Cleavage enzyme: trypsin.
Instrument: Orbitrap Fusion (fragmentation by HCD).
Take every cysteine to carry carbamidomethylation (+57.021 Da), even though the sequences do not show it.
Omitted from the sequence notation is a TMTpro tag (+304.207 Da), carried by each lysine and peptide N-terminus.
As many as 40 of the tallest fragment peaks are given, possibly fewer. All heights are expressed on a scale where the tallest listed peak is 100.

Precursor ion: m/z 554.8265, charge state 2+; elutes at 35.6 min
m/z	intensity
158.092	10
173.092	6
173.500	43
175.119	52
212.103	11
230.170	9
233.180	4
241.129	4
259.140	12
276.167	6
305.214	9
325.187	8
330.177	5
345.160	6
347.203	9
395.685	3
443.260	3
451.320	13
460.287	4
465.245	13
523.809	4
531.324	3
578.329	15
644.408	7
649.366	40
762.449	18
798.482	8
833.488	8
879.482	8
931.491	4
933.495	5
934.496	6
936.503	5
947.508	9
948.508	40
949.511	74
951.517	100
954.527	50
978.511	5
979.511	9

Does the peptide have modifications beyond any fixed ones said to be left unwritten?
No, there is none to report.

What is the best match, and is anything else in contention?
{"CLALATR": "firm"}

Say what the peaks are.
158.092 (y1-NH3), 175.119 (y1), 259.140 (y2-NH3), 276.167 (y2), 305.214 (tag ion), 330.177 (y3-NH3), 347.203 (y3), 443.260 (y4-NH3), 460.287 (y4), 465.245 (b1), 531.324 (y5), 578.329 (b2), 644.408 (y6), 649.366 (b3), 762.449 (b4), 833.488 (b5)

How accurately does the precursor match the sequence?
Calculation gives m/z 554.8270, hence an error of -1.0 ppm.